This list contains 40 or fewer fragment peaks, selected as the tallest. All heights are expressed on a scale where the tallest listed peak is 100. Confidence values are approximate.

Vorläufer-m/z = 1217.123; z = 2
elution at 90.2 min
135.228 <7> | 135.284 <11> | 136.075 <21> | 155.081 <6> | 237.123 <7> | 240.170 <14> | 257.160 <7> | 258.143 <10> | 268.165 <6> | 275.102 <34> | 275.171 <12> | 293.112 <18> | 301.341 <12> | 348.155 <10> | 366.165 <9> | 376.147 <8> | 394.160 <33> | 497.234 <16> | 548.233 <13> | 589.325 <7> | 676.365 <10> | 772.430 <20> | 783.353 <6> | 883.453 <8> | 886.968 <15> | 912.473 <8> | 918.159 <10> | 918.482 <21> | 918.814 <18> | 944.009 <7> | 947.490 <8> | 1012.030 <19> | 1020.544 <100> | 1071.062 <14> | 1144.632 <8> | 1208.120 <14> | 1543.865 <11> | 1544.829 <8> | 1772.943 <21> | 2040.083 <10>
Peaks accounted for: 275.17: y2; 589.33: y5; 676.37: y6; 1144.63: y10; 1543.87: y14; 772.43: y14^2; 1772.94: y17; 886.97: y17^2; 2040.08: y20; 1020.54: y20^2; 1071.06: y21^2; 293.11: b2; 394.16: b3; 548.23: b5; 257.16: y2-18; 258.14: y2-17; 1012.03: y20-17^2; 275.10: b2-18; 376.15: b3-18; 366.17: a3; 1208.12: prec-18^2; 155.08: internal PG; 268.17: internal PGI; 497.23: internal PGIGGD; 136.08: immonium Y
Peptide call: [Acetyl]-SYTPGIGGDSAQLAQRISSNIQK [probable]
Modifications: acetylation on the N-terminus
Calculated monoisotopic mass: 2432.2296 Da
Share of listed intensity explained: 74%
Bond coverage: 9 of 22
Protein match: Syntaxin-7 (Stx7, O70439)
Residues the ladder does not order: S1-Y2, P4-G5, G7-D9, S10-L13, A14-I17, S19-I21, Q22-K23

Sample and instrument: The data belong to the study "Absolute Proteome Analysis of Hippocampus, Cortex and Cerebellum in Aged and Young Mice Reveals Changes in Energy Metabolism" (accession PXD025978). Sampled organism(s): Mus musculus. Sample conditions: strain: C57BL/10J; extract: SDS lysate, MED FASP LysC and trypsin digest. The digest was prepared with trypsin. Run on Q Exactive HF, fragmented with HCD.